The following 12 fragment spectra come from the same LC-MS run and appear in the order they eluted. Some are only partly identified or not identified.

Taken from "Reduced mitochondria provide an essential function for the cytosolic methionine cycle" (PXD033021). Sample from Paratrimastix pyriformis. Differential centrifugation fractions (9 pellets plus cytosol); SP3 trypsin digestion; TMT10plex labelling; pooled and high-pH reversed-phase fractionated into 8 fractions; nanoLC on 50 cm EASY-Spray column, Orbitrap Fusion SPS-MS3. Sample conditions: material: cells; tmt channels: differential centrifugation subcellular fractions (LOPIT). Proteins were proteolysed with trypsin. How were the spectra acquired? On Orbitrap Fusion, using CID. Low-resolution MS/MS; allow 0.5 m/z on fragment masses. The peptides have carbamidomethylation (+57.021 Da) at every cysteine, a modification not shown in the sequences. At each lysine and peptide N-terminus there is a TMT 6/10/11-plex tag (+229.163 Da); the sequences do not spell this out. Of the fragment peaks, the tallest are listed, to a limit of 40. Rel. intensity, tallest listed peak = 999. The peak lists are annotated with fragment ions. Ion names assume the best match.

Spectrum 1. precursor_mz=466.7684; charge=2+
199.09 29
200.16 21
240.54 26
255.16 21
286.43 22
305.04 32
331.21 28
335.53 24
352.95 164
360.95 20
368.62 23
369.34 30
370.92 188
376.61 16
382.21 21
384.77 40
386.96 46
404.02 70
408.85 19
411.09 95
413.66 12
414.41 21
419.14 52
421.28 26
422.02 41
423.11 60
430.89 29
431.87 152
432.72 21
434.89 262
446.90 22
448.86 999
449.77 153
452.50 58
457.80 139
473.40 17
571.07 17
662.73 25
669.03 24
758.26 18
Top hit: not identified

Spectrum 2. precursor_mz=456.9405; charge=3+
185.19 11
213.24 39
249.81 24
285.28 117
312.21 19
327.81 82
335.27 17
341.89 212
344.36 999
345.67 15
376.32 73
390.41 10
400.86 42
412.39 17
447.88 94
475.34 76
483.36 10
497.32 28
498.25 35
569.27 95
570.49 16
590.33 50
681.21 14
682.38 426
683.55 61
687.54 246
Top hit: not identified

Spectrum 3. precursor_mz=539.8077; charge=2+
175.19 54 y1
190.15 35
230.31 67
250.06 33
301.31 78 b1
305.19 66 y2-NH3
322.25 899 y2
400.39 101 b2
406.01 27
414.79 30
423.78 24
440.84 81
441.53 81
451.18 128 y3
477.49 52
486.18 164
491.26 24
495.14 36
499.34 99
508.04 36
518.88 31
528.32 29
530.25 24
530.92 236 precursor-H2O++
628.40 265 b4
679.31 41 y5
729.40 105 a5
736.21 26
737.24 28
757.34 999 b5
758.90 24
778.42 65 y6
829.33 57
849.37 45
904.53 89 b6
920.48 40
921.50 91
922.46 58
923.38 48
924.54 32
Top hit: AVLDEFR, 75%

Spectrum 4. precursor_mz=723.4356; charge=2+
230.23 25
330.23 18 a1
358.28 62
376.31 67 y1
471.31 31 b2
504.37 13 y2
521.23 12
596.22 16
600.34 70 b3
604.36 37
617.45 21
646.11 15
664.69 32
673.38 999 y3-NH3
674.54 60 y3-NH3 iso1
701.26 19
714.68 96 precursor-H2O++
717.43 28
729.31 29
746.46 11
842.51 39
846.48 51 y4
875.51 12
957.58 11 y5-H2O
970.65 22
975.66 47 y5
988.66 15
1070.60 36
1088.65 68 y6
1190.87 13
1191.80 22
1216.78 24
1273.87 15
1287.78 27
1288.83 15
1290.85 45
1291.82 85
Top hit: QLERWQK, 60%

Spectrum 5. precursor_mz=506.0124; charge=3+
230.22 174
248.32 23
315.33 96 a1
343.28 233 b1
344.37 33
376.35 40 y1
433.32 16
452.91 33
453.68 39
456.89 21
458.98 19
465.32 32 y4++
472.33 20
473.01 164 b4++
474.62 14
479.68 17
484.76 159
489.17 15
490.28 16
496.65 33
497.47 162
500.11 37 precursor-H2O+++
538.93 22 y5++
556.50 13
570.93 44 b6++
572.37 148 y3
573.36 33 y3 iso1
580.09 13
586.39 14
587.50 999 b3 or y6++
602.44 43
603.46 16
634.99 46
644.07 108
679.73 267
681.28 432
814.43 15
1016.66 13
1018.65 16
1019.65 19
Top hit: LPFKPVK, 80%

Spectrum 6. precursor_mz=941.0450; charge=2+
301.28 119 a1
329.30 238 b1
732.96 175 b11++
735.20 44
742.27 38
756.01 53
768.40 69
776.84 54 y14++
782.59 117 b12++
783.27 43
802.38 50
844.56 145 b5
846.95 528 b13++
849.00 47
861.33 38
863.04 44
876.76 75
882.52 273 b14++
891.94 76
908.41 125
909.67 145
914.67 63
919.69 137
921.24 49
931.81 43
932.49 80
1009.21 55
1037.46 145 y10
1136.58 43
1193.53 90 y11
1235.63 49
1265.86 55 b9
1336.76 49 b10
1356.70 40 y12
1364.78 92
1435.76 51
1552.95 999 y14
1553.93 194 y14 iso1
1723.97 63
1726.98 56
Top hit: VPVYRPPQVAQVEAV, 99%

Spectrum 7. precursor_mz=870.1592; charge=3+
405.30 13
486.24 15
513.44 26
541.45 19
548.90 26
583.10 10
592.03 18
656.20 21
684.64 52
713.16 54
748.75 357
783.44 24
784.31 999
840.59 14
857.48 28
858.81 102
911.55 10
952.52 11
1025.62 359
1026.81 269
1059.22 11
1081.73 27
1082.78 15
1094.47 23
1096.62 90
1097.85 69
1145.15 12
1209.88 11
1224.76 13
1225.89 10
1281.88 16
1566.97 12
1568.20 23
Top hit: unassigned

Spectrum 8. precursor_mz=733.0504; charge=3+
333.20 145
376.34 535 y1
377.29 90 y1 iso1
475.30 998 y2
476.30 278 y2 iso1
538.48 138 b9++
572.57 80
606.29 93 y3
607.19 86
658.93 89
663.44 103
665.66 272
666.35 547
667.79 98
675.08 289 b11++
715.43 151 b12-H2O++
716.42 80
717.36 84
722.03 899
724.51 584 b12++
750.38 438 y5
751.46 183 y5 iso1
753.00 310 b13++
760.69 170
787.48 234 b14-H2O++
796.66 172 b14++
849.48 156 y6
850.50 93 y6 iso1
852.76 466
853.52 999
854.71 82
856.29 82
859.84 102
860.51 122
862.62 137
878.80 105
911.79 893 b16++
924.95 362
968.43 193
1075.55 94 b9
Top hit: ACGNMAGLASWVGSMVK, 90%

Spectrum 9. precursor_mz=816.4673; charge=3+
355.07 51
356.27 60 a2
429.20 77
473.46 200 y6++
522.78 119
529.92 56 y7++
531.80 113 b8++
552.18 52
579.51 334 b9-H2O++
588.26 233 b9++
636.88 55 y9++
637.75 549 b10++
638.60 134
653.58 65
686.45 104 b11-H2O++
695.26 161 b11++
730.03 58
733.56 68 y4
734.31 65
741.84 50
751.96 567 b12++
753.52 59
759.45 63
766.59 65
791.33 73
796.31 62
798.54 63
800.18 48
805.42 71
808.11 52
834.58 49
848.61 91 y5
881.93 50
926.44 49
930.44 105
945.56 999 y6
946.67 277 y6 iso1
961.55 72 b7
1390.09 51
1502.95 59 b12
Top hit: GPETTVFTLVDLPDPIFK, 90%

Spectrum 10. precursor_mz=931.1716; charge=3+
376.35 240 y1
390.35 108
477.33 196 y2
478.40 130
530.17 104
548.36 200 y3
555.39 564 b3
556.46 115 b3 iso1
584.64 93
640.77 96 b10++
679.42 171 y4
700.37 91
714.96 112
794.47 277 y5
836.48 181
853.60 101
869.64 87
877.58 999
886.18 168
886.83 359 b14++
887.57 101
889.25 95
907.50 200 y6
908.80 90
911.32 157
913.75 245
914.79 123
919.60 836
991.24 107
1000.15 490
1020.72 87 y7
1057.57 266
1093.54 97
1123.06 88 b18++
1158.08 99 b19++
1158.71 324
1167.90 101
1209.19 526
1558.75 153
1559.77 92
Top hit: DPIPSTAQQLFENTLIDMATK, 99%

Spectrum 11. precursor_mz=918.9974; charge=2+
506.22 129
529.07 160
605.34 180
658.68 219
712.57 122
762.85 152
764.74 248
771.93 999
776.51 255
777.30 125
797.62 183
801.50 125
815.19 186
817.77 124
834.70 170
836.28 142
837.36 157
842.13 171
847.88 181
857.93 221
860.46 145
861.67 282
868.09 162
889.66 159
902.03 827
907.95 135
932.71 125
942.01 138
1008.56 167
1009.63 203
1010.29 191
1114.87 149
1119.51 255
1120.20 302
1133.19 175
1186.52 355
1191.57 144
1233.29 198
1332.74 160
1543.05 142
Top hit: no peptide assigned

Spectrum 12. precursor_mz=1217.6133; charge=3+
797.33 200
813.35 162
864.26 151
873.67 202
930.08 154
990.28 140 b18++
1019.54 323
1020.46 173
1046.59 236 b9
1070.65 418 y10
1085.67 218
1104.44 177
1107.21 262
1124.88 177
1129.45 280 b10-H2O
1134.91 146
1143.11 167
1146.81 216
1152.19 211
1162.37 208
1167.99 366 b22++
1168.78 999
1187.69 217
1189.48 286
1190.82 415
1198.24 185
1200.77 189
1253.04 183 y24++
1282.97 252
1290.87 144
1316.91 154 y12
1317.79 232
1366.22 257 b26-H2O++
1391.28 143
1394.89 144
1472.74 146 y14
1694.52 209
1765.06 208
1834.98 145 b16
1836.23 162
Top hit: EGSCAGAALTDWTTLAGSAEGVVFPAGEILLDSR, 60%